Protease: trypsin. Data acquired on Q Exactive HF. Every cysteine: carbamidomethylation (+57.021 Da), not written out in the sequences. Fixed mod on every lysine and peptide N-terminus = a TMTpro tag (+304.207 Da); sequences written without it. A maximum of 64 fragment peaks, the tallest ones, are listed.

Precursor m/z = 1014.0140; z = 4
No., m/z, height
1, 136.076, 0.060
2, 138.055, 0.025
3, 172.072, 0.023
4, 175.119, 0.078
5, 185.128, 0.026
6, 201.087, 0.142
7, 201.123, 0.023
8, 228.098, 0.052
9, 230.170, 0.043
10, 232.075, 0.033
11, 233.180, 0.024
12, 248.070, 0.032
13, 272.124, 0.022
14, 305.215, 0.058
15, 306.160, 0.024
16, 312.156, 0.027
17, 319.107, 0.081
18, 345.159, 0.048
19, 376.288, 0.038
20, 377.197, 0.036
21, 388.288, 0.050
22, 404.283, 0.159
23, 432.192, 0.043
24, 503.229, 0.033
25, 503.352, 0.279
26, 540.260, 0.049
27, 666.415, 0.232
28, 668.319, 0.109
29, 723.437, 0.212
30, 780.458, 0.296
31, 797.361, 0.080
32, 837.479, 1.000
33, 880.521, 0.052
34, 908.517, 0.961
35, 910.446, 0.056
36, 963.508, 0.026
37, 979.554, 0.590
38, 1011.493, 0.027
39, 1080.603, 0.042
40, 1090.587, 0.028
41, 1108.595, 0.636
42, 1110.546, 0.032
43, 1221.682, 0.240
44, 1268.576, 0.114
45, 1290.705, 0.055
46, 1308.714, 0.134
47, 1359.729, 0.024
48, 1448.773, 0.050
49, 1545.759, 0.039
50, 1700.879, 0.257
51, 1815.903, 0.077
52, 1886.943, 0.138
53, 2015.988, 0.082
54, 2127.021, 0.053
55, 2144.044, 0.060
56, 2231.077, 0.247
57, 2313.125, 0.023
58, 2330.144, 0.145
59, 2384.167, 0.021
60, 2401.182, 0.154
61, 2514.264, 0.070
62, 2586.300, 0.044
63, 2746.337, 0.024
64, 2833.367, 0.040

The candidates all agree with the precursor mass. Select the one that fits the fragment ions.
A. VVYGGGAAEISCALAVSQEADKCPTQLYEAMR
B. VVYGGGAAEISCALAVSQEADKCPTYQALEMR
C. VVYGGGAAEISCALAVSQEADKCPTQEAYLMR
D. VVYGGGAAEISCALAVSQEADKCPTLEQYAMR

Which one? D, VVYGGGAAEISCALAVSQEADKCPTLEQYAMR.

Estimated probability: 0.99
Marked peaks:
136.076 → imm. Y
172.072 → internal GGG
175.119 → y1
185.128 → internal AL
201.087 → internal AE
201.123 → internal IS
232.075 → internal CA
248.070 → internal SC
272.124 → internal AAE
305.215 → whole tag
306.160 → y2
319.107 → internal SCA
345.159 → internal CAL
376.288 → a1
377.197 → y3
404.283 → b1
432.192 → internal ISCA
503.352 → b2
540.260 → y4
666.415 → b3
668.319 → y5
723.437 → b4
780.458 → b5
797.361 → y6
837.479 → b6
880.521 → a7
908.517 → b7
910.446 → y7
979.554 → b8
1011.493 → y8
1080.603 → a9
1090.587 → b9-H2O
1108.595 → b9
1221.682 → b10
1268.576 → y10
1290.705 → b11-H2O
1308.714 → b11
1700.879 → y11
1815.903 → y12
1886.943 → y13
2015.988 → y14
2127.021 → y15-NH3
2144.044 → y15
2231.077 → y16
2313.125 → y17-NH3
2330.144 → y17
2384.167 → y18-NH3
2401.182 → y18
2514.264 → y19